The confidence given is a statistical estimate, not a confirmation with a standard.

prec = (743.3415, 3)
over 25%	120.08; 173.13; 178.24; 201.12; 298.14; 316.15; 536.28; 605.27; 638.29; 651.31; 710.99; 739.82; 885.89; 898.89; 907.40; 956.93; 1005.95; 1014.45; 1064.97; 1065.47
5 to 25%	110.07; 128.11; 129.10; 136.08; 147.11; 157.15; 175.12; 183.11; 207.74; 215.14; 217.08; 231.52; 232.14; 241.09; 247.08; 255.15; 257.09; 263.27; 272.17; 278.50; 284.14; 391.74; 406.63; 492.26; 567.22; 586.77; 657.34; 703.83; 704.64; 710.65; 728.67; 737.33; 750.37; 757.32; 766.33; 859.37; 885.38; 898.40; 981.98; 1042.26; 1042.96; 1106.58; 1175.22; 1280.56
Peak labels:
120.08  immonium F
136.08  immonium Y
173.13  a2
175.12  y1
183.11  b2-H2O
201.12  b2
217.08  internal-TD
255.15  y2-NH3
272.17  y2
284.14  internal-PW
298.14  b3-H2O
316.15  b3
536.28  y4
638.29  y15+++
651.31  y5
750.37  y6
757.32  y12-NH3++
898.40  y14-H2O++
898.89  y14-NH3++
907.40  y14++
956.93  y15++
1005.95  y16-NH3++
1014.45  y16++
1064.97  y17++
1065.47  y17++ 13C
Best match: VTDVPWAFVFYDVDTYPR and a potassium ion in place of a proton (+37.956 Da), position not fixed by the fragments
Confidence in the match: 0.90
Could also be: none in contention
Observed mass: 2227.003 Da

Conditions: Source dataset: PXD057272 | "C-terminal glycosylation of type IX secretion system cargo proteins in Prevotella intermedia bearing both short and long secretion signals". Sample source (organism): Prevotella intermedia ATCC 25611 = DSM 20706. Conditions of this sample: strain: ATCC 25611; medium: brain-heart infusion and tryptic soy broth with hemin, vitamin K and cysteine; time: 24 h growth. The peptides result from digestion with trypsin. Tandem mass spectra were obtained on Orbitrap Fusion Lumos.